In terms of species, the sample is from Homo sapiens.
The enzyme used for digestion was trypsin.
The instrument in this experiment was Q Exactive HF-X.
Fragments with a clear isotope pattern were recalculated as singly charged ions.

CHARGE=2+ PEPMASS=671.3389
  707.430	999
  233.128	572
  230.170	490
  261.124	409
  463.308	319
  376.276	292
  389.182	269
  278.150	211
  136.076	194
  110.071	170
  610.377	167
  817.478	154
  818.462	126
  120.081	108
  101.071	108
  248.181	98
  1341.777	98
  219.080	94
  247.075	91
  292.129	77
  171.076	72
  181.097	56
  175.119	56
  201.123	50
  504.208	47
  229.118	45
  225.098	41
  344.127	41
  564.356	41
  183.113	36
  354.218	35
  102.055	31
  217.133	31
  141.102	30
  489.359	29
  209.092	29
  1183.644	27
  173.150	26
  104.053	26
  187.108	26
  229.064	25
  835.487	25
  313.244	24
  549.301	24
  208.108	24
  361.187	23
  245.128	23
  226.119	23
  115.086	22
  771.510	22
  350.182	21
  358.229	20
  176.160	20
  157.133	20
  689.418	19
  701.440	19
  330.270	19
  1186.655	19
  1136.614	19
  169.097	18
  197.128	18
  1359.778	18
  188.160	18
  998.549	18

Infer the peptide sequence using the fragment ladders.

The 2+ precursor at m/z 671.3389 corresponds to a neutral mass of 1340.663 Da.

In the y series, reading runs from the C-terminus and begins at water plus a proton (19.018):
y1 376.276: +357.258 = K(+229.16)
y2 463.308: +87.032 = S
y3 610.377: +147.069 = F
y4 707.430: +97.053 = P
y5 835.487: +128.057 = Q
y6 998.549: +163.062 = Y
MH+ exceeds the last y ion by 343.12, corresponding to unidentified residues

b ladder, read from the N-terminal end, beginning with a proton (1.007):
b2 247.075: +246.068 = a gap that may be D + M (this step gives no order)
b3 344.127: +97.052 = P

What the steps support is (246.068 Da)PYQPFSK[+229.1629]; they leave the rest open.

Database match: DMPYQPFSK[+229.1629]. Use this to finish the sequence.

246.068 = DM (calculated 246.067)
Its calculated mass is 1340.664 Da, and the precursor gives 1340.663.

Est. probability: 99%
Peak labels: 707.430 = y4 | 233.128 = internal PY-CO | 230.170 = tag ion | 261.124 = internal PY | 463.308 = y2 | 376.276 = y1 | 389.182 = internal PYQ | 136.076 = Imm-Y | 610.377 = y3 | 817.478 = y5-H2O | 818.462 = y5-NH3 | 120.081 = Imm-F | 101.071 = Imm-Q | 219.080 = a2 | 247.075 = b2 | 292.129 = internal YQ | 344.127 = b3 | 354.218 = y4^2 | 217.133 = internal PF-CO | 104.053 = Imm-M | 229.064 = b2-H2O | 835.487 = y5 | 245.128 = internal PF | 226.119 = internal QP | 689.418 = y4-H2O | 998.549 = y6